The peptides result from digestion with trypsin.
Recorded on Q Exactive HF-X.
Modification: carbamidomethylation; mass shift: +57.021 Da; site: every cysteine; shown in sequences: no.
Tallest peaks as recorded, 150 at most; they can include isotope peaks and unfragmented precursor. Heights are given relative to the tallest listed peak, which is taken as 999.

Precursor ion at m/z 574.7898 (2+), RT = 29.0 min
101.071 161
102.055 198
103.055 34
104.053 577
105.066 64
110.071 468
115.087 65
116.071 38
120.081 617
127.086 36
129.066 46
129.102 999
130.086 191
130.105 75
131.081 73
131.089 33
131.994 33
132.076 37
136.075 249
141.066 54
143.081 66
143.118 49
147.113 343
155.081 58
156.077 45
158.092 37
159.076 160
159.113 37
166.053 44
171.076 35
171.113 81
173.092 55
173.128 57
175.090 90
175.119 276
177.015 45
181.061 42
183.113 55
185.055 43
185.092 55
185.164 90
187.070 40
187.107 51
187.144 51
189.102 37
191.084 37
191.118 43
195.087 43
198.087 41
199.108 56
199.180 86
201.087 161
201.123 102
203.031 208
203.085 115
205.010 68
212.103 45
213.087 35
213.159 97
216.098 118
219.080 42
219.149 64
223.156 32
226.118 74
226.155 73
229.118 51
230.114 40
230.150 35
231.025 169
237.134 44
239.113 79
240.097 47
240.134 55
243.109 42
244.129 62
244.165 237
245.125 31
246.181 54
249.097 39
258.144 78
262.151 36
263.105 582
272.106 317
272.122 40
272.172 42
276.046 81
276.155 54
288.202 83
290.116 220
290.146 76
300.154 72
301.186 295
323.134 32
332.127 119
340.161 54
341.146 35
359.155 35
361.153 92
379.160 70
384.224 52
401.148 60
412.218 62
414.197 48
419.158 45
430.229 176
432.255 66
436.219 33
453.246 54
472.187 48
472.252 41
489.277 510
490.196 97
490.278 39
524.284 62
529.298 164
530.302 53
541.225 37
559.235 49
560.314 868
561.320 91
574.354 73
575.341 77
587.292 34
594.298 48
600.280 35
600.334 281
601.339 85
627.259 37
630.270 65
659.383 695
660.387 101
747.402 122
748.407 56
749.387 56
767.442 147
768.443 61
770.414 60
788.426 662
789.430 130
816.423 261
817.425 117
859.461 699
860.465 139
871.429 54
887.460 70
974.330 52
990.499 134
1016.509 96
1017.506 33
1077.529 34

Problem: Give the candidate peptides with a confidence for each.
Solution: ASMAEVAGGLSR (0.99)

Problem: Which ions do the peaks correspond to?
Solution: 102.055 is E immonium, 104.053 is M immonium, 131.081 is a2+, 141.066 is b2-H2O+, 158.092 is y1-NH3+, 159.076 is b2+, 175.119 is y1+, 240.134 is internal-GLS-H2O, 245.125 is y2-NH3+, 258.144 is internal-GLS, 262.151 is y2+, 272.106 is b3-H2O+, 290.116 is b3+, 300.154 is internal-AEV, 332.127 is internal-MAE, 361.153 is b4+, 419.158 is internal-SMAE, 432.255 is y4+, 472.187 is b5-H2O+, 472.252 is y5-NH3+, 489.277 is y5+, 490.196 is b5+, 490.278 is y5+ M+1, 560.314 is y6+, 561.320 is y6+ M+1, 659.383 is y7+, 660.387 is y7+ M+1, 770.414 is y8-H2O+, 788.426 is y8+, 789.430 is y8+ M+1, 859.461 is y9+, 860.465 is y9+ M+1, 990.499 is y10+, 1077.529 is y11+

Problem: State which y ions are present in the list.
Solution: y1, y2, y4, y5, y6, y7, y8, y9, y10 and y11.